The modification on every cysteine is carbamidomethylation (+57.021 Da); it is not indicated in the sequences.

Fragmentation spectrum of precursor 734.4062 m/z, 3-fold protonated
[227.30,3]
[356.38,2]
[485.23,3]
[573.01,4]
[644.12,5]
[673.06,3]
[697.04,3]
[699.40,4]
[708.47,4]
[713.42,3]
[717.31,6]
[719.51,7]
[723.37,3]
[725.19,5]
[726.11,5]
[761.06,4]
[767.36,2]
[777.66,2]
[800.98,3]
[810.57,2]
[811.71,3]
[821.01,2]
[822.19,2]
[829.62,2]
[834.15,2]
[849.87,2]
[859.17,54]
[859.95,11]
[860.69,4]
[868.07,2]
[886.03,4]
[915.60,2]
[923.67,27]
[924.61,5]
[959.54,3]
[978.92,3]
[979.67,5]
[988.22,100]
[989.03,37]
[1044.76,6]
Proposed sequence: LLEEPVAYIRDDIDSILVK
Assignment confidence: secure, 99%
Alternative assignments: none
Share of listed intensity explained: 60%
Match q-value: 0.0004
Source protein: Novel STAND NTPase 3 domain-containing protein (A0A8W8KJN8)
Protein positions: 433-451
Measured neutral mass: 2200.197 Da
Peaks accounted for:
y11 2+ 644.12
y13 2+ 761.06
y14 2+ 810.57
y15 2+ 859.17
y16 2+ 923.67
y17 2+ 988.22
y18 2+ 1044.76
b2 227.30
b3 356.38
b4 485.23
b8 915.60

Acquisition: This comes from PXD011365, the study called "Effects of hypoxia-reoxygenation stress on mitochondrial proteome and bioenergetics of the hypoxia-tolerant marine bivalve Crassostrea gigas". Sample origin: Magallana gigas. Experimental condition: material: gill mitochondria; extract: phosphoprotein-enriched mitochondrial proteins. The peptides come from proteins digested with trypsin. Fragment tolerance: 0.5 m/z.